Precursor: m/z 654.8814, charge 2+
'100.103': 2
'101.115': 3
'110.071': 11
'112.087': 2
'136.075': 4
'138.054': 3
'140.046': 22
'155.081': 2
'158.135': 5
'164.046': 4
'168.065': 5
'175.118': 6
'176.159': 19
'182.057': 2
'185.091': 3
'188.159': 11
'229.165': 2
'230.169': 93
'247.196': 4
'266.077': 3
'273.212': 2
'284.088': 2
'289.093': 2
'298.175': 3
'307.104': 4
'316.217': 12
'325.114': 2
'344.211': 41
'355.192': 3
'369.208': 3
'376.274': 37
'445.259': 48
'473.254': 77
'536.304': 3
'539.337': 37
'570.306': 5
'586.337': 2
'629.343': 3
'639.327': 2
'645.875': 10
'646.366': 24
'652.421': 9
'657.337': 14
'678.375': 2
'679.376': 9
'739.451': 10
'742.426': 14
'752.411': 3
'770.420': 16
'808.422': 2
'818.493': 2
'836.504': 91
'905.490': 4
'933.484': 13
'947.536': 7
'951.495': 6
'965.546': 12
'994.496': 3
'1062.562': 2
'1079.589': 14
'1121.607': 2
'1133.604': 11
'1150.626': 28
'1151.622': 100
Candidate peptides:
1. (tmt)-NEPSIYK(tmt), almost certain, 99%
Formula: C54[13C]8H99N11[15N]2O17
Intensity explained: 66%
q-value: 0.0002
From protein: START domain-containing protein (NEMVEDRAFT_v1g240754, A7RUB3)
Position in protein: 73-79
Observed mass: 1307.748 Da
Stretches of unproven order: none
Ion assignments:
Y immonium 136.075
internal PS 185.091
intact tag 230.169
internal PSI 298.175
a(1) 316.217
b(1) 344.211
y(1) 376.274
a(2) 445.259
b(2) 473.254
y(2) 539.337
b(3) 570.306
a(4) 629.343
b(4)-H2O 639.327
precursor-H2O^2 645.875
precursor-NH3^2 646.366
y(3) 652.421
b(4) 657.337
y(4) 739.451
a(5) 742.426
b(5)-H2O 752.411
b(5) 770.420
y(5)-H2O 818.493
y(5) 836.504
a(6) 905.490
b(6) 933.484
y(6)-H2O 947.536
y(6) 965.546

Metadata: Sample: Nematostella vectensis. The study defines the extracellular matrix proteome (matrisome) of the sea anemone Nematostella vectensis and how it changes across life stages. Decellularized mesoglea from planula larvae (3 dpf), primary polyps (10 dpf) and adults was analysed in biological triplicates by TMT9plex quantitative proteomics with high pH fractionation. Conditions of this sample: material: decellularized mesoglea (extracellular matrix). Proteins were cut into peptides with trypsin. Analysis was carried out on Q Exactive.